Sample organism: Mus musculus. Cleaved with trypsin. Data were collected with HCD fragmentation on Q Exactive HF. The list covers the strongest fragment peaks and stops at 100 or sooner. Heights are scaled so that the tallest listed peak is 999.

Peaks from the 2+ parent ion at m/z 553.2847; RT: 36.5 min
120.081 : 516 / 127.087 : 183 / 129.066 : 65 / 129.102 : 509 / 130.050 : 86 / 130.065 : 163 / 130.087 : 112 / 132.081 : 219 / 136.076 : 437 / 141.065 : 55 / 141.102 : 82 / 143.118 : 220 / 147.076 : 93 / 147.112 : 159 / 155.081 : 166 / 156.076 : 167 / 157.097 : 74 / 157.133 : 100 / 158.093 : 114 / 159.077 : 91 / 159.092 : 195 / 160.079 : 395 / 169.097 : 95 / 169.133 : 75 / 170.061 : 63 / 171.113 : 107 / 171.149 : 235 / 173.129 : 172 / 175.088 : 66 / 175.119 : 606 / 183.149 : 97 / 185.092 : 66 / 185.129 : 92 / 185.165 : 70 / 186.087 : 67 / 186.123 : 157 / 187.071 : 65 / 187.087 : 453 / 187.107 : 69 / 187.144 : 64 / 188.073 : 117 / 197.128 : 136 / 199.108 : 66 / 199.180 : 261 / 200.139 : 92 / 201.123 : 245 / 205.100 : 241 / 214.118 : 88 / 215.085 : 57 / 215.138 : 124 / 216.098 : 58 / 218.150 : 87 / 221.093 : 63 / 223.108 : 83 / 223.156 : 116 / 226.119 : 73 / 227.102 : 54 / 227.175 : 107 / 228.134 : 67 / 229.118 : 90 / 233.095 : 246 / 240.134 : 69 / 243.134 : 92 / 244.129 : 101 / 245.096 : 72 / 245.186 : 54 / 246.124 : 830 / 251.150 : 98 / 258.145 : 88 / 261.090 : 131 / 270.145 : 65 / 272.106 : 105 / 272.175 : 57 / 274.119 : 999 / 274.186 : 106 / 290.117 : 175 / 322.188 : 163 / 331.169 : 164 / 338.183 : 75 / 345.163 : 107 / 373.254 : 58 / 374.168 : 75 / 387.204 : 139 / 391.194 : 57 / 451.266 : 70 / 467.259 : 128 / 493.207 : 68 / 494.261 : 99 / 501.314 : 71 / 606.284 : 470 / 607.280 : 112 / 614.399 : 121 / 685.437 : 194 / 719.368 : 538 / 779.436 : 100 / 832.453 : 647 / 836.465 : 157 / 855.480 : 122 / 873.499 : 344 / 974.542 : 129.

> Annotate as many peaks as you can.
175.119 [y1 +R] | 391.194 [y3 +SE] | 606.284 [y5 +SQ] | 719.368 [y6 +L] | 832.453 [y7 +L] | 274.119 [b2 +SW] | 387.204 [b3 +L] | 158.093 [y1-NH3] | 374.168 [y3-NH3] | 246.124 [a2] | 159.092 [imm(W)]

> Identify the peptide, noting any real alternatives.
1. SWLLSQSER (99%)

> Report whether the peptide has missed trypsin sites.
Zero missed sites.

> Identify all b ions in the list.
b2 and b3.

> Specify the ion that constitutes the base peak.
The ion b2 gives the peak at m/z 274.119; it corresponds to the first 2 residues (SW), charge 1+.

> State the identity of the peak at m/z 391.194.
The identity of the m/z 391.194 peak is y3: the last 3 residues (SER), charge 1+.